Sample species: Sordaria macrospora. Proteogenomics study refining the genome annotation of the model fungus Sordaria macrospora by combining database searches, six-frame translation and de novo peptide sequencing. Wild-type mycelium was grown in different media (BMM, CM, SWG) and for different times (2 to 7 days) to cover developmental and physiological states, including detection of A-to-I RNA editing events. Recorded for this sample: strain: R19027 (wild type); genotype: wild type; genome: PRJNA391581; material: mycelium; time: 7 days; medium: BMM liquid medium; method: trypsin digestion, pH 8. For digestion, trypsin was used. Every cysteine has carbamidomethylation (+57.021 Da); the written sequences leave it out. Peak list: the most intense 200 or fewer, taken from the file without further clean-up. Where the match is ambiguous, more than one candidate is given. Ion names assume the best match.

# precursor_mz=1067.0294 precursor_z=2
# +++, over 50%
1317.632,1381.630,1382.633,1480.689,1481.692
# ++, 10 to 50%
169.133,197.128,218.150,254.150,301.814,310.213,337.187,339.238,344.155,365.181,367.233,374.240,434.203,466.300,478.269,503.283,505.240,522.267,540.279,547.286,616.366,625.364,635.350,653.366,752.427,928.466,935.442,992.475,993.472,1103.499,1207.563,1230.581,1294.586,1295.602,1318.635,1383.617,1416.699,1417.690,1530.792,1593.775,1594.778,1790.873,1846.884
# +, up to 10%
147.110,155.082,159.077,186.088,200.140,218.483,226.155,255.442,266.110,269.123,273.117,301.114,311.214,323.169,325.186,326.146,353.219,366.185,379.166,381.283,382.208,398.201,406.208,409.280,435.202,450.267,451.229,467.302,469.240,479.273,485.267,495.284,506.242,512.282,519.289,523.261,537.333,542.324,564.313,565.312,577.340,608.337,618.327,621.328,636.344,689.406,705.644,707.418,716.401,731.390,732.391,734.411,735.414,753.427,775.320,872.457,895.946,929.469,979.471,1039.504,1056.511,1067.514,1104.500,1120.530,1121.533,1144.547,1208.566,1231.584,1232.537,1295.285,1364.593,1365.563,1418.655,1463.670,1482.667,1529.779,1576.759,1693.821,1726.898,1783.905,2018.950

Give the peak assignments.
1381.630 = y14, 1480.689 = y15, 1382.633 = y14 M+1, 1481.692 = y15 M+1, 1317.632 = y14-CH4SO, 992.475 = y10, 1593.775 = y16, 374.240 = y4, 1594.778 = y16 M+1, 1207.563 = y12, 503.283 = y5, 616.366 = y6, 635.350 = b7-H2O, 1318.635 = y14-CH4SO M+1, 218.150 = y2, 540.279 = b6, 653.366 = b7, 1294.586 = y13, 1416.699 = y15-CH4SO, 752.427 = b8, 344.155 = b4, 928.466 = y10-CH4SO, 254.150 = GPV internal, 935.442 = y9, 625.364 = a7, 367.233 = GPVI internal, 310.213 = PVI internal, 522.267 = b6-H2O, 169.133 = PV-CO internal, 1846.884 = y19, 1103.499 = y11-NH3, 197.128 = PV internal, 993.472 = y10 M+1, 523.261 = b6-NH3, 1208.566 = y12 M+1, 147.110 = y1, 1364.593 = y14-NH3, 382.208 = QGPV internal, 731.390 = y7, 636.344 = b7-NH3, 734.411 = b8-H2O, 929.469 = y10-CH4SO M+1, 269.123 = b3-H2O, 1463.670 = y15-NH3, 1529.779 = y16-CH4SO, 979.471 = y20-NH3^2, 409.280 = PVIV internal, 1120.530 = y11, 512.282 = a6, 155.082 = GP internal, 1576.759 = y16-NH3, 485.267 = y5-H2O, 753.427 = b8 M+1, 735.414 = b8-H2O M+1, 200.140 = y2-H2O, 732.391 = y7 M+1, 326.146 = b4-H2O, 186.088 = QG internal, 273.117 = SQG internal, 159.077 = b2, 1121.533 = y11 M+1, 1104.500 = y11-NH3 M+1, 311.214 = PVI internal M+1

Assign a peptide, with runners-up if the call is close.
ASQGPVIVSSSQGGM[+15.9949]DIEGVAK
How sure: 0.99